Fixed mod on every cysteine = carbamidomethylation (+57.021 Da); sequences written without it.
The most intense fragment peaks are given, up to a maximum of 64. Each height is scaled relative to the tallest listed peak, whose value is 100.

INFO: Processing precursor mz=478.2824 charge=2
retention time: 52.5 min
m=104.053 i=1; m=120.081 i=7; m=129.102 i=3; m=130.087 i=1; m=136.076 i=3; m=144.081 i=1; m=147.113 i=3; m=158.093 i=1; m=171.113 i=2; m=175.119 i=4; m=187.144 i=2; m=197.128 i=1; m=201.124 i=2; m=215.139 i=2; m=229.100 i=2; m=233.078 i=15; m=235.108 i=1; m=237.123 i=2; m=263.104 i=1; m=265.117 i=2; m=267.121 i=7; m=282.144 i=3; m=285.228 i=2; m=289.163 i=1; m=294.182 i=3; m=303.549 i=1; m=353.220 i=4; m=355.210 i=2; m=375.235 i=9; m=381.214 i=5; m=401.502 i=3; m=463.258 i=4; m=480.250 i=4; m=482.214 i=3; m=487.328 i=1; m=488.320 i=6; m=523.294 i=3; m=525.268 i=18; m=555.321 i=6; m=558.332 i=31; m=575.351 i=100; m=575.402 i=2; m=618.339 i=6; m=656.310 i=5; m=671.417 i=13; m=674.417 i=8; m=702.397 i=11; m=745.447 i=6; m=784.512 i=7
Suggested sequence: [-17.0265]-QVAVSILSR, 99%
Modified residues: cyclisation to pyroglutamate on the N-terminus
Molecular formula: C42H74N12O13
Matched intensity: 55%
Bond coverage: 6 of 8
Peak identities: y(5) 575.351, y(5)-17 558.332, y(3) 375.235, y(6) 674.417, y(4) 488.320, y(7) 745.447, b(4) 381.214, a(4) 353.220, y(1) 175.119, b(3) 282.144, VA internal 171.113, SI internal 201.124, b(3)-17 265.117, y(1)-17 158.093

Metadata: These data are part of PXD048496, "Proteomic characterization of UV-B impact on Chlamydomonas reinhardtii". The origin of the sample is Chlamydomonas reinhardtii. Conditions of this sample: material: cells, membrane-enriched pellet; treatment: UV-B; time: 16 h; medium: High Salt Medium. Proteolysis: trypsin. The instrument was Q Exactive HF.